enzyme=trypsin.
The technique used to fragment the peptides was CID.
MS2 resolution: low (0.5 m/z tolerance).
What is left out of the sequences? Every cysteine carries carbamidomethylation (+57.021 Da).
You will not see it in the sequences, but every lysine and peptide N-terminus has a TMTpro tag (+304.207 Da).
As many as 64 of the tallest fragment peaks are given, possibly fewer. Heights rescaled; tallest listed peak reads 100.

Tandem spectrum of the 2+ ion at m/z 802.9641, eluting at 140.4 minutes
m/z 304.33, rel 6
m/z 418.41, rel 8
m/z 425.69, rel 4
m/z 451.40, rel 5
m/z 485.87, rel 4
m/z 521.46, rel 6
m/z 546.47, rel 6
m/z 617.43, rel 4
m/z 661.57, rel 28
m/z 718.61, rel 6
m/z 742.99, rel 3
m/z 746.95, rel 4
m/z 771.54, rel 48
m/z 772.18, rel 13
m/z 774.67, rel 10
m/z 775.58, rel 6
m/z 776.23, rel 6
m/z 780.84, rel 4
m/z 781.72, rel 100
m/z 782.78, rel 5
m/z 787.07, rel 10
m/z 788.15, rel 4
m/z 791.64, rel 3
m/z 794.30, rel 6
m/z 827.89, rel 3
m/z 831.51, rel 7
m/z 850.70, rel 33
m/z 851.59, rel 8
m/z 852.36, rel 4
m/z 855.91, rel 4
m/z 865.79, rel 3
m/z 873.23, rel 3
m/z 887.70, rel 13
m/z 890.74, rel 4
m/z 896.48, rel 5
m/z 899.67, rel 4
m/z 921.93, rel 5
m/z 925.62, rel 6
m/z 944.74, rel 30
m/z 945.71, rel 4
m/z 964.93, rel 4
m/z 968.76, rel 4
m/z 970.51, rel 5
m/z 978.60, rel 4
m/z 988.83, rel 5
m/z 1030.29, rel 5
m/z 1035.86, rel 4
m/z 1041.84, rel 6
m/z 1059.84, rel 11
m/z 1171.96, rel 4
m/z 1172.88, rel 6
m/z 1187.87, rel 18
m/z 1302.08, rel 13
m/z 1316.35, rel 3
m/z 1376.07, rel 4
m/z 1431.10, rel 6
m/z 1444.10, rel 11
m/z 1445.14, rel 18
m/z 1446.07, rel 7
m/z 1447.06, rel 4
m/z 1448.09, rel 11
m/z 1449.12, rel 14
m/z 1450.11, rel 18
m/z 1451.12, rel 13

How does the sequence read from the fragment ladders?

The 2+ precursor at m/z 802.9641 corresponds to a neutral mass of 1603.914 Da.

Start at 19.018 (water plus a proton) and follow the y series from the C-terminus:
y2 304.33: +285.31 = tentatively E + R, or V + W, order unknown
y? 617.43: +313.10 = a gap (residues unknown)
y? 718.61: +101.18 = T
y? 944.74: +226.13 = tentatively E + P, or L/I + L/I, order unknown
y? 1187.87: +243.13 = tentatively D + Q, or E + N, or G + W, or R + S, order unknown
From: last y ion; to: whole peptide (MH+); difference: 417.05 = L/I with the terminal +304.21

Take a proton (1.007) as the start and read the b series from the N-terminus:
b1 418.41: +417.40 = L/I with the terminal +304.21
b3 661.57: +243.16 = tentatively D + Q, or E + N, or G + W, or R + S, order unknown
b4 774.67: +113.10 = L/I
b5 887.70: +113.03 = L/I
b6 988.83: +101.13 = T
b8 1172.88: +184.05 = tentatively A + L/I, or P + S, order unknown
b9 1302.08: +129.20 = E
b10 1431.10: +129.02 = E
Whole peptide (MH+, less water) minus the last b ion: 155.81 = R

Result: L[243.16 Da]LLT[184.05 Da]EER, incomplete where a mass is shown. I and L are not distinguished.

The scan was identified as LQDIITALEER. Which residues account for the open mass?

243.16 Da is QD, whose residues add up to 243.086.
184.05 Da is AL, whose residues add up to 184.121.
Whole peptide: calculated 1603.911 Da, measured 1603.914.

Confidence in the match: confident, 99%
Matched peaks: 304.33 [y2], 418.41 [b1], 617.43 [y5], 661.57 [b3], 718.61 [y6], 774.67 [b4], 775.58 [b4 13C], 794.30 [precursor-H2O 2+], 887.70 [b5], 944.74 [y8], 945.71 [y8 13C], 988.83 [b6], 1041.84 [b7-H2O], 1059.84 [b7 or y9], 1172.88 [b8], 1187.87 [y10], 1302.08 [b9], 1431.10 [b10]